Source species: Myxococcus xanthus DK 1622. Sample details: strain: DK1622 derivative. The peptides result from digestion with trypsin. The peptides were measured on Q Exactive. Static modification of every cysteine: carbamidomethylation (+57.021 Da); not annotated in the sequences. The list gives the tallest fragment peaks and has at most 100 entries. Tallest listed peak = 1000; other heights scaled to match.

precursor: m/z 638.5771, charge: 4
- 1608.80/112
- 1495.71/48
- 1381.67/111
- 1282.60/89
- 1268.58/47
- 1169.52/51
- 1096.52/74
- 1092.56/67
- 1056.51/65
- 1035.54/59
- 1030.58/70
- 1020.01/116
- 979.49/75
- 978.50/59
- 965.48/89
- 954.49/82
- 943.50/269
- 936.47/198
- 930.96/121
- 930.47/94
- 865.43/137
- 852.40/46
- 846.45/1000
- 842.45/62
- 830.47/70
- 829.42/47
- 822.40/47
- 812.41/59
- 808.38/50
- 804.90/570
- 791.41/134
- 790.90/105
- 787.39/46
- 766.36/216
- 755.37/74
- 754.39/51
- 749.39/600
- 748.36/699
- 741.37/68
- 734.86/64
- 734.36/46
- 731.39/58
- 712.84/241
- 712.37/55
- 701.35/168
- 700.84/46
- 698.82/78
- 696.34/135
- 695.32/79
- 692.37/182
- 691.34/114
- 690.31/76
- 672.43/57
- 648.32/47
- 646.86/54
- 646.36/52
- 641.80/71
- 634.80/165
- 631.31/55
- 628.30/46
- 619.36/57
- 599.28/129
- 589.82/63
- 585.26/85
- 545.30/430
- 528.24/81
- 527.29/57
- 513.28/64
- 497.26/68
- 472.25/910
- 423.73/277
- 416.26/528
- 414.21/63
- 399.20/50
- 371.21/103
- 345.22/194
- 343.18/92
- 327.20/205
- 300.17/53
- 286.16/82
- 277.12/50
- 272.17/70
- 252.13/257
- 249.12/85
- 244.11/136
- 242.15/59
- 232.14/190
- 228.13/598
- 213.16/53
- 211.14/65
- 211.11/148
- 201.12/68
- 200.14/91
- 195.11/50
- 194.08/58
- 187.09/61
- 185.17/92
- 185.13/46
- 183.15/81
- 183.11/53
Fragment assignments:
mz,ion
232.14,y2
345.22,y3
416.26,y4
545.30,y5
692.37,y6
749.39,y7
846.45,y8
423.73,y8^2
943.50,y9
472.25,y9^2
842.45,y16^2
954.49,y18^2
1020.01,y19^2
228.13,b2
327.20,b3
513.28,b4
648.32,b11^2
712.84,b12^2
1495.71,b13
748.36,b13^2
1608.80,b14
804.90,b14^2
930.47,b17^2
527.29,y5-H2O
731.39,y7-H2O
829.42,y8-NH3
211.11,b2-NH3
200.14,a2
183.15,int LP-CO
185.13,int AL
195.11,int PP
211.14,int LP
242.15,int AIG
249.12,int FE-CO
252.13,int PPG
277.12,int FE
286.16,int VW
371.21,int DRV
399.20,int PPGF
414.21,int QVW
528.24,int PPGFE
930.96,b17^2 M+1
Likeliest peptide: VQVWMSHGDRVEALPPGFEAIGR
Confidence: 99%
Modified residues: none
Calculated mass: 2550.2802 Da
Share of listed intensity explained: 66%
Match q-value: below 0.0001
Protein's organism: Myxococcus xanthus
Measured neutral mass: 2550.279 Da